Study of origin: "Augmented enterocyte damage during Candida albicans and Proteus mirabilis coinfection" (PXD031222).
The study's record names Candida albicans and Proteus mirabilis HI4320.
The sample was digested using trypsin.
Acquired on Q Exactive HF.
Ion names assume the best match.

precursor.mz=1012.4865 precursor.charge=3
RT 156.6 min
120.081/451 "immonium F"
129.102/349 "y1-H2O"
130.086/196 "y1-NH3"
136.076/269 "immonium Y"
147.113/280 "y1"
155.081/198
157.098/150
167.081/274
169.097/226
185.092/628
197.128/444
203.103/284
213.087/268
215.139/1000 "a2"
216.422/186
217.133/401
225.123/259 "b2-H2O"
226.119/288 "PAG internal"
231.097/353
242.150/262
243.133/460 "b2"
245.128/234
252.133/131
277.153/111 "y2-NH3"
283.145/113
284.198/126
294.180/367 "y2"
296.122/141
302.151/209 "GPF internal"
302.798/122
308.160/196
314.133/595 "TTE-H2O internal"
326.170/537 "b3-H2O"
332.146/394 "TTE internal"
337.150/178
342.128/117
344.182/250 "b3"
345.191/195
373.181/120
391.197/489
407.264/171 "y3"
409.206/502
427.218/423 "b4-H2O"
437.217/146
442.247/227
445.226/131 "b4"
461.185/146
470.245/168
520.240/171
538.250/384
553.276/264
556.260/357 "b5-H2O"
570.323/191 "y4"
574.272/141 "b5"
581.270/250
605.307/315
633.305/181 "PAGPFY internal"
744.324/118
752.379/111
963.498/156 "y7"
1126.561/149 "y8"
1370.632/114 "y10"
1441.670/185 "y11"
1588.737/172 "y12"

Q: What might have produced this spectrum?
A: EITTEIQPAGPFYFAEDYHQQYLFK (firm)